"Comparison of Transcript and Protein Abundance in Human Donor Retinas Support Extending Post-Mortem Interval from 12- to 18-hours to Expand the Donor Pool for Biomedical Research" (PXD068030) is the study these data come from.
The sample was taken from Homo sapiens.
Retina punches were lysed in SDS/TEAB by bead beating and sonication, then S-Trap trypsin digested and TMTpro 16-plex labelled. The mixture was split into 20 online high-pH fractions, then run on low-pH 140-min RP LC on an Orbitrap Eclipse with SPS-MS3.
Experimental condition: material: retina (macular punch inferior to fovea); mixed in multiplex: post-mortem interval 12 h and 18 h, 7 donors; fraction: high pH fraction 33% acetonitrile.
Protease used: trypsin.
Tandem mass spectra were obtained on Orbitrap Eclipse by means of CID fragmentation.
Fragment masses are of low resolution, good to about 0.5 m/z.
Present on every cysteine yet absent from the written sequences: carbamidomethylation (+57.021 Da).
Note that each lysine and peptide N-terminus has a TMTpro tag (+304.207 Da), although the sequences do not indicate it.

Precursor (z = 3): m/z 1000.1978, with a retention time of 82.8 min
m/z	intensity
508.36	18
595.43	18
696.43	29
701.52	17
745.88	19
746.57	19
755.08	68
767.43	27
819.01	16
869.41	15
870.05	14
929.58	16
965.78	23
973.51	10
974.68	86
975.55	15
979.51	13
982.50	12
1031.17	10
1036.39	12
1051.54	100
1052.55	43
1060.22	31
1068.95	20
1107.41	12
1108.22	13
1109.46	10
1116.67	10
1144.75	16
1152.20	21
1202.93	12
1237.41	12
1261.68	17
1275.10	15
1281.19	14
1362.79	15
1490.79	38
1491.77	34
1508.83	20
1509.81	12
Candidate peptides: {"LSSWCIPLTGAPNSDNTLATSGK": "90%"}
PTMs: only the fixed ones | Molecular formula: C118[13C]14H214N30[15N]4O42S | Error: -0.4 ppm | Explained intensity: 73% | Bonds covered: 11 of 22 | Protein: Peroxisome biogenesis factor 2 (PEX2, P28328) | Position in protein: 220-242 | Neutral mass: 2997.572 Da | Order not shown by the fragments: L1-C5, P7-L8, G10-A11, P12-T17
What each peak is:
508.36	18	y2
595.43	18	y3
696.43	29	y4
701.52	17	?
745.88	19	b11++ or y12-H2O++
746.57	19	?
755.08	68	y12++
767.43	27	y5
819.01	16	y14++
869.41	15	y15++
870.05	14	?
929.58	16	?
965.78	23	?
973.51	10	?
974.68	86	y17++
975.55	15	?
979.51	13	?
982.50	12	?
1031.17	10	y18++
1036.39	12	?
1051.54	100	b6
1052.55	43	b6 M+1
1060.22	31	b17++
1068.95	20	?
1107.41	12	?
1108.22	13	?
1109.46	10	?
1116.67	10	b18++
1144.75	16	?
1152.20	21	b19++
1202.93	12	b20++
1237.41	12	?
1261.68	17	b8
1275.10	15	b22++
1281.19	14	?
1362.79	15	b9
1490.79	38	b11
1491.77	34	b11 M+1
1508.83	20	y12
1509.81	12	y12 M+1